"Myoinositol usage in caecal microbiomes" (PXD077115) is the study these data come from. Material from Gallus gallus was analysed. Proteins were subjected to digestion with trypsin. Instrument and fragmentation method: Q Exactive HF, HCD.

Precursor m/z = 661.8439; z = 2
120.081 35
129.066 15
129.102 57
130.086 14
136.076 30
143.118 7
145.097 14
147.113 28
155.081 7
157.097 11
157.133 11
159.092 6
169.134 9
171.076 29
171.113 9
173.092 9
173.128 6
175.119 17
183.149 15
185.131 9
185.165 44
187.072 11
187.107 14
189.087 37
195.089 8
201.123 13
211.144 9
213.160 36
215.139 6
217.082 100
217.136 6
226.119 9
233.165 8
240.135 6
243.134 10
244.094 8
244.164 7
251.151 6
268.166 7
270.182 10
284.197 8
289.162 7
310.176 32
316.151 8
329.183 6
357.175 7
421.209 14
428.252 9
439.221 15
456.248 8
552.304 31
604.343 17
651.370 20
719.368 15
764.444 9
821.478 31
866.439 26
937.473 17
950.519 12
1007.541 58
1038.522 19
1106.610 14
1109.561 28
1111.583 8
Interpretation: TDVGEGLVLEYK (confident, 99%)
Modifications: none | Formula: C59H95N13O21 | Monoisotopic mass: 1321.6765 Da | Matched intensity: 59% | Protein match: Amino acid transporter heavy chain SLC3A1 (SLC3A1, E1C011) | Protein positions: 633-644 | Organism: Gallus gallus | Order not shown by the fragments: T1-D2, G6-L7
Labelled peaks: b2 217.08 | y9 1007.54 | y1-18 129.10 | internal LV-28 185.17 | a2 189.09 | internal LV 213.16 | y2 310.18 | y4 552.30 | y7 821.48 | imm. Y 136.08 | y1 147.11 | y5 651.37 | y3 439.22 | y1-17 130.09 | y3-18 421.21 | y10 1106.61 | y8 950.52 | internal GE 187.07 | internal VG 157.10 | internal LE 243.13 | internal GLV 270.18 | internal GL 171.11 | internal GEG 244.09 | b3 316.15 | internal GEGL 357.18 | internal GL-28 143.12 | internal LE-28 215.14